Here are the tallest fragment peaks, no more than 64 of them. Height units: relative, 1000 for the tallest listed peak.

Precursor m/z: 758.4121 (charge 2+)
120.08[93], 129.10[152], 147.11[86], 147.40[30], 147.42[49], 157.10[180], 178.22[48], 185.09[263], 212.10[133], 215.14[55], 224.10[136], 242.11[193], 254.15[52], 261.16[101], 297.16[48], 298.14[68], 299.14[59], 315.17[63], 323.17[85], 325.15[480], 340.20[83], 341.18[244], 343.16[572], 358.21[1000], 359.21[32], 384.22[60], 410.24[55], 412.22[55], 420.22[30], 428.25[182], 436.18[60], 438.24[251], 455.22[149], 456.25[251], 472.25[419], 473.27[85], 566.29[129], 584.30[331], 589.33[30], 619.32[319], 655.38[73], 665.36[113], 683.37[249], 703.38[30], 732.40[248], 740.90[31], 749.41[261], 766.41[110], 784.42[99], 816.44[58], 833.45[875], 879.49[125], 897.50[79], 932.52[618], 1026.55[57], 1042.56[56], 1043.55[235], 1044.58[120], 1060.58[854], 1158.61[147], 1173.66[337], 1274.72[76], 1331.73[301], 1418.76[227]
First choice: PSGTIQVTLFNPNK
Confidence in the match: 99%
Next best: n/a
Modified residues: none
Formula: C68H110N18O21
Monoisotopic mass: 1514.8093 Da
Error: +0.2 ppm
Explained intensity: 92%
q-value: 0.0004
Cleavage: one end was not made by the enzyme
Order not shown by the fragments: none
Peak annotations: 358.21 is y3 | 833.45 is y7 | 1060.58 is y9 | 932.52 is y8 | 343.16 is b4 | 325.15 is b4-H2O | 472.25 is y4 | 1173.66 is y10 | 584.30 is b6 | 619.32 is y5 | 1331.73 is y12 | 185.09 is b2 | 749.41 is prec-H2O^2 | 456.25 is b5 | 438.24 is b5-H2O | 683.37 is b7 | 732.40 is y6 | 341.18 is y3-NH3 | 1043.55 is y9-NH3 | 1418.76 is y13 | 242.11 is b3 | 428.25 is a5 | 157.10 is a2 | 129.10 is y1-H2O | 455.22 is y4-NH3 | 1158.61 is b11 | 224.10 is b3-H2O | 212.10 is int(NP) | 566.29 is b6-H2O | 879.49 is b9-H2O | 1044.58 is b10 | 665.36 is b7-H2O | 766.41 is b8-H2O | 261.16 is y2 | 784.42 is b8 | 120.08 is F immonium | 147.11 is y1 | 340.20 is y3-H2O | 897.50 is b9 | 1274.72 is y11 | 655.38 is a7 | 315.17 is a4 | 1042.56 is y9-H2O | 215.14 is int(TI) | 359.21 is y3 iso1

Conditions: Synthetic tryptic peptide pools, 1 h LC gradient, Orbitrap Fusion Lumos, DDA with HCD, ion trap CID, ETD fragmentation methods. Sample conditions: run type: standard; material: synthetic tryptic peptide pool. Fragmentation mode: HCD. No biological sample was used; the peptides were synthesised.